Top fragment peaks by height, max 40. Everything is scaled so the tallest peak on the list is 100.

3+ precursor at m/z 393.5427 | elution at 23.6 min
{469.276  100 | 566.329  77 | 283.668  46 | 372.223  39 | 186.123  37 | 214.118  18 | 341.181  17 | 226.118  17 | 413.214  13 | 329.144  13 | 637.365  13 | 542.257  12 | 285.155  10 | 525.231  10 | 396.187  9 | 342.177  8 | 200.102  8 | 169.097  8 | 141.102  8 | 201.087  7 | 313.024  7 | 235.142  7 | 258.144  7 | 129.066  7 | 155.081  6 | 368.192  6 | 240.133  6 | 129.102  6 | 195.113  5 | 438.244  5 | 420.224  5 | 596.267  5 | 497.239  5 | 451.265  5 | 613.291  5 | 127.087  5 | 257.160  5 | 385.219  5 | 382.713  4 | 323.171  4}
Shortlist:
1) NVAGAEAPPPQK | 99%
Chemical formula: C51H83N15O17 | Calculated monoisotopic mass: 1177.6091 Da | Precursor mass error: -2.4 ppm | Intensity explained: 89% | Cleavages seen: 8 of 11 | Order not fixed by the main ion series: N1-V2, P10-K12
Peaks accounted for:
ion	m/z
y3	372.223
y4	469.276
y4^2	235.142
y5	566.329
y5^2	283.668
y6	637.365
b2	214.118
b3	285.155
b4	342.177
b5	413.214
b6	542.257
b7	613.291
y1-18	129.102
y2-17	258.144
y4-18	451.265
b5-17	396.187
b6-17	525.231
b7-17	596.267
a2	186.123
a3	257.160
a5	385.219
AG internal	129.066
AP-28 internal	141.102
AP internal	169.097
PP internal	195.113
AGA internal	200.102
AE internal	201.087
PQ internal	226.118
PPQ internal	323.171
AGAE internal	329.144
PPPQ internal	420.224

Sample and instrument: Biological source: Homo sapiens. Protease: trypsin. How were the ions fragmented? By HCD.